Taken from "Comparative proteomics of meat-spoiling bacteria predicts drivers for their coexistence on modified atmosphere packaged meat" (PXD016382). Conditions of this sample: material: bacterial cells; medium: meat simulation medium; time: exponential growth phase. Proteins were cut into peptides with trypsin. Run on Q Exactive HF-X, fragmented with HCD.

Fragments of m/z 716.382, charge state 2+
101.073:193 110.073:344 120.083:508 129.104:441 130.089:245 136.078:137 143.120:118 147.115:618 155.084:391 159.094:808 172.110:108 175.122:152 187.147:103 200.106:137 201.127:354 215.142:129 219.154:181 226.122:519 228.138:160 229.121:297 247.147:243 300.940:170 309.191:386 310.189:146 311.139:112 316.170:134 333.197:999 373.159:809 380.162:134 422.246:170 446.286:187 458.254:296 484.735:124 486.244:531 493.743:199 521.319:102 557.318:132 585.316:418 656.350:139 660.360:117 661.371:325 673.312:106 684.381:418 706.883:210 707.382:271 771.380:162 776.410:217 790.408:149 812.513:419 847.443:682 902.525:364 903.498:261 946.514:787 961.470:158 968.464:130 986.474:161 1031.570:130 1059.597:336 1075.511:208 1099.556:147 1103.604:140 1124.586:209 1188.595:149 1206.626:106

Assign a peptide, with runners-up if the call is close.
{"PGAM[Oxidation]IVADNTLWK": "near certain"}

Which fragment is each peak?
- y1-H2O, 129.104
- y1-NH3, 130.089
- y1, 147.115
- b2, 155.084
- imm W, 159.094
- int(TL-CO), 187.147
- int(TL), 215.142
- b3, 226.122
- y2-NH3, 316.170
- y2, 333.197
- b4, 373.159
- b5-CH4SO, 422.246
- y3, 446.286
- b5, 486.244
- b6-CH4SO, 521.319
- a6, 557.318
- b6, 585.316
- b7, 656.350
- y5, 661.371
- p-CH4SO 2+, 684.381
- p-H2O 2+, 707.382
- b8, 771.380
- y6, 776.410
- y7, 847.443
- y8, 946.514
- b10-H2O, 968.464
- b10, 986.474
- y9, 1059.597
- b11, 1099.556
- y10, 1206.626

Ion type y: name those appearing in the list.
y1, y2, y3, y5, y6, y7, y8, y9 and y10.

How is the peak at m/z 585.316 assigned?
The peak at m/z 585.316 is b6: the first 6 residues (PGAMIV), charge 1+.

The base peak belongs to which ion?
Peak m/z 333.197 -> y2: the last 2 residues (WK), charge 1+.